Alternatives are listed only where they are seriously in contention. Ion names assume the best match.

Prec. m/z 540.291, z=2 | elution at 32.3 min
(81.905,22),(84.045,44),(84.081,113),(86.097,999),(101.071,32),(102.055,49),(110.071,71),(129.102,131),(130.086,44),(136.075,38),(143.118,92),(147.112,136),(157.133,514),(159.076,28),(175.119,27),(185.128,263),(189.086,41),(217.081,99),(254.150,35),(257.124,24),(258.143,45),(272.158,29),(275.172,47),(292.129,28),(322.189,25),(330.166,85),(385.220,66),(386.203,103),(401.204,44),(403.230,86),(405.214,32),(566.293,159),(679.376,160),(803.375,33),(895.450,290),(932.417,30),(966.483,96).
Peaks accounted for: 147.11 -> y1, 275.17 -> y2, 403.23 -> y3, 566.29 -> y4, 679.38 -> y5, 895.45 -> y7, 966.48 -> y8, 185.13 -> b2, 272.16 -> b3, 401.20 -> b4, 129.10 -> y1-H2O, 130.09 -> y1-NH3, 258.14 -> y2-NH3, 385.22 -> y3-H2O, 386.20 -> y3-NH3, 254.15 -> b3-H2O, 157.13 -> a2, 159.08 -> int. AS, 189.09 -> int. SE-CO, 217.08 -> int. SE, 257.12 -> int. QQ, 292.13 -> int. YQ, 330.17 -> int. SEL, 405.21 -> int. LYQ, 84.05 -> Imm-E-H2O, 84.08 -> Imm-K-NH3, 86.10 -> Imm-L/I, 101.07 -> Imm-Q, 102.06 -> Imm-E, 136.08 -> Imm-Y
Putative IDs:
  LASELYQQK: almost certain
Modifications: none
Molecular formula: C48H78N12O16
Explained intensity: 93%
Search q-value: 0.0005
Measured neutral mass: 1078.567 Da
Order taken from the database: none

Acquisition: Sample source (organism): Xenopus laevis. Digestion enzyme: trypsin. The peptides were measured on Q Exactive Plus.